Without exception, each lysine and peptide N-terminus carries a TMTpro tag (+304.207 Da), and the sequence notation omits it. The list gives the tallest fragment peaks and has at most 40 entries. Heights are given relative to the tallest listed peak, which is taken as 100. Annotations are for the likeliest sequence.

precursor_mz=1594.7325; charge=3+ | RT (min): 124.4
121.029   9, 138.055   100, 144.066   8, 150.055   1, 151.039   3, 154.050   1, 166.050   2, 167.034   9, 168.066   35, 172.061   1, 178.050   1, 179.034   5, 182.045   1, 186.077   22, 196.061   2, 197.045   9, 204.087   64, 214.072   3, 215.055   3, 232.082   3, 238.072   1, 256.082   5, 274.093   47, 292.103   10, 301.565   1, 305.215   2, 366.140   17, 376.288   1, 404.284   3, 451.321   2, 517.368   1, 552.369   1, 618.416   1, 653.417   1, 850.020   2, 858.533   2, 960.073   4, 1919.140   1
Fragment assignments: 451.321 y1; 552.369 y2; 653.417 y3; 404.284 b1; 517.368 b2; 618.416 b3; 376.288 a1; 138.055 oxonium HexNAc fragment; 144.066 oxonium HexNAc fragment; 168.066 oxonium HexNAc-2H2O; 186.077 oxonium HexNAc-H2O; 204.087 oxonium HexNAc; 274.093 oxonium NeuAc-H2O; 292.103 oxonium NeuAc; 366.140 oxonium HexHexNAc; 858.533 Y0^2; 960.073 Y1^2; 1919.140 Y1; 305.215 tag ion
Ranked matches: {"VLTLANFTTK carrying about 3065 Da of N-glycan of unsettled composition, taking the precursor as the M+1 isotope peak": "90%"}

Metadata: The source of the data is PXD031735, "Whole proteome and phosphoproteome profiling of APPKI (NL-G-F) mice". The analysed material came from Mus musculus. Conditions of this sample: material: brain. Digested with trypsin. Spectra were acquired by HCD fragmentation; the instrument was Q Exactive HF.